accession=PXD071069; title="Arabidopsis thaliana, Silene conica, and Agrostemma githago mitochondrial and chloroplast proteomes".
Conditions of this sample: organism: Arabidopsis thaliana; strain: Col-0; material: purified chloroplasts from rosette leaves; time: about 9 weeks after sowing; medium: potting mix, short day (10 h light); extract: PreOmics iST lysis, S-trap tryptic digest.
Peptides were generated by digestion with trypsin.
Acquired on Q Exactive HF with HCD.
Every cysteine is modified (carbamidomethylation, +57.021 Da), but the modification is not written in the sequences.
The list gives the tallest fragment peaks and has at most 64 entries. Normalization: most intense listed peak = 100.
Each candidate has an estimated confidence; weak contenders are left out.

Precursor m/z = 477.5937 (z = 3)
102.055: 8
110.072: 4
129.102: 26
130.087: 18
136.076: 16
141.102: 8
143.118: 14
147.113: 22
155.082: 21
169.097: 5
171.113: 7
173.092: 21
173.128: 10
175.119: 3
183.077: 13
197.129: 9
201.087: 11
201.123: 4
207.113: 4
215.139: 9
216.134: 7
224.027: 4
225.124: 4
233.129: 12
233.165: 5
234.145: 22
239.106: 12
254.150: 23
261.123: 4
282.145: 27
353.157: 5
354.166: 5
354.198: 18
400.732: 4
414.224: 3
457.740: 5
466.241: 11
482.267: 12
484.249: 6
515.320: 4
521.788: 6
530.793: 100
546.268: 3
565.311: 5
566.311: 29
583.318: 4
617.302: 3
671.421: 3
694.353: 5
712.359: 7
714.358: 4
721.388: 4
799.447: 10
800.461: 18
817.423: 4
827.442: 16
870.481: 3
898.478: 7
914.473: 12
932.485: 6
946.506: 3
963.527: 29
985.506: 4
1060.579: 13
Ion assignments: 147.113 is y1, 234.145 is y2, 515.320 is y5, 671.421 is y6, 800.461 is y7, 400.732 is y7²⁺, 963.527 is y8, 482.267 is y8²⁺, 1060.579 is y9, 530.793 is y9²⁺, 566.311 is y10²⁺, 201.087 is b2, 129.102 is y1-H2O, 130.087 is y1-NH3, 216.134 is y2-H2O, 201.123 is y4-NH3²⁺, 946.506 is y8-NH3, 521.788 is y9-H2O²⁺, 183.077 is b2-H2O, 282.145 is b3-H2O, 102.055 is a1, 173.092 is a2, 141.102 is internal AP-CO, 143.118 is internal AV-CO, 169.097 is internal AP, 171.113 is internal AV, 233.129 is internal PY-CO, 261.123 is internal PY, 546.268 is internal PYER, 714.358 is internal PYERPA, 136.076 is Imm-Y
Assignment: EAVAPYERPALSK
Assignment confidence: very high
Modifications: none
Chemical formula: C64H103N17O20
Mass error: +1.9 ppm
Matched intensity: 65%
Bond coverage: 9 of 12
Neutral mass: 1429.759 Da